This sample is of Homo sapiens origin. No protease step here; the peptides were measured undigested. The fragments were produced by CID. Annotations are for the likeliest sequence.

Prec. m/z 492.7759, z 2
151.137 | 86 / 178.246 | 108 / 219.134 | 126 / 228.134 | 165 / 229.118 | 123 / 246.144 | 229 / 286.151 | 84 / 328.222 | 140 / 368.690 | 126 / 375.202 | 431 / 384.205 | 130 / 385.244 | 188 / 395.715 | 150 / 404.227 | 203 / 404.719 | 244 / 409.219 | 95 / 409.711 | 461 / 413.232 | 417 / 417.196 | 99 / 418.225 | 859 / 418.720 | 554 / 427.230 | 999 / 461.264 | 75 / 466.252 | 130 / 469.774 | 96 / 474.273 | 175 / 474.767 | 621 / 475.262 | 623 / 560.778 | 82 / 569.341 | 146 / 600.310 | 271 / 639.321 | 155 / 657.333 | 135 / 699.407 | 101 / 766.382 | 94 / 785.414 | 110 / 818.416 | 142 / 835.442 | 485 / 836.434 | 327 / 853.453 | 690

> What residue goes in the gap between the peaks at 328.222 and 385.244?
The interval measures 57.022 and matches glycine (G), residue mass 57.021.

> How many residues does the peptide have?
Residues: 9.

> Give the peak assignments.
  427.230 b(8)^2
  418.225 b(8)-H2O^2
  853.453 b(8)
  418.720 b(8)-NH3^2
  835.442 b(8)-H2O
  836.434 b(8)-NH3
  600.310 b(5)
  385.244 y(4)
  639.321 b(6)-H2O
  328.222 y(3)
  657.333 b(6)
  368.690 b(7)-H2O^2
  699.407 y(7)
  286.151 b(2)

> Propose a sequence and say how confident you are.
- ERISNGPVL, confident

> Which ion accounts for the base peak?
m/z 427.230 is labelled b(8)^2, which refers to the first 8 residues (ERISNGPV), charge 2+.